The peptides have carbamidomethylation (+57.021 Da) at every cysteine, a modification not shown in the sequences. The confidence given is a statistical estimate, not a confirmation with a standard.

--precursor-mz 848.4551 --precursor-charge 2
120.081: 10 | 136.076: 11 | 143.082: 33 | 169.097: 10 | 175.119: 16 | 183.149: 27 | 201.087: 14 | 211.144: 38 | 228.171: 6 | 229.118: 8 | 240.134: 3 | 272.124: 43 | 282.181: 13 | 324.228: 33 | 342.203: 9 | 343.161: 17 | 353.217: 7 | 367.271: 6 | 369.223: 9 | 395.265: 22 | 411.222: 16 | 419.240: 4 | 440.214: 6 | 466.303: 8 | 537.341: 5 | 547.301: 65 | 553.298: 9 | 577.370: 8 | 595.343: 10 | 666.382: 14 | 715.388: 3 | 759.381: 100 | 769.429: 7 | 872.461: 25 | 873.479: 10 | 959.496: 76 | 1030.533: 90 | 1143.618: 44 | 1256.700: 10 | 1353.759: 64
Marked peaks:
175.119	y1
419.240	y3
547.301	y5
759.381	y7
872.461	y8
959.496	y9
1030.533	y10
1143.618	y11
1256.700	y12
1353.759	y13
143.082	b2
272.124	b3
343.161	b4
440.214	b5
553.298	b6
666.382	b7
169.097	internal-AP
183.149	internal-PL-CO
201.087	internal-AE
211.144	internal-PL
282.181	internal-APL
324.228	internal-PLL
395.265	internal-APLL
411.222	internal-EAPL
873.479	y8 iso1
Shortlist: {"AAEAPLLASLPDGALMR": "99%"}
PTMs: none; Formula: C74H126N20O23S; Protein match: Bifunctional NAD(P)H-hydrate repair enzyme Nnr (nnr, P9WF11); Residues the ladder does not order: P11-D12, G13-A14, L15-M16

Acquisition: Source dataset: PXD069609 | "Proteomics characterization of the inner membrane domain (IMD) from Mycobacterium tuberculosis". Source species: Mycobacterium tuberculosis TBR27. Sample details: material: inner membrane domain fraction; medium: Middlebrook 7H9 with OADC. Enzyme: trypsin. Instrument of acquisition: Q Exactive.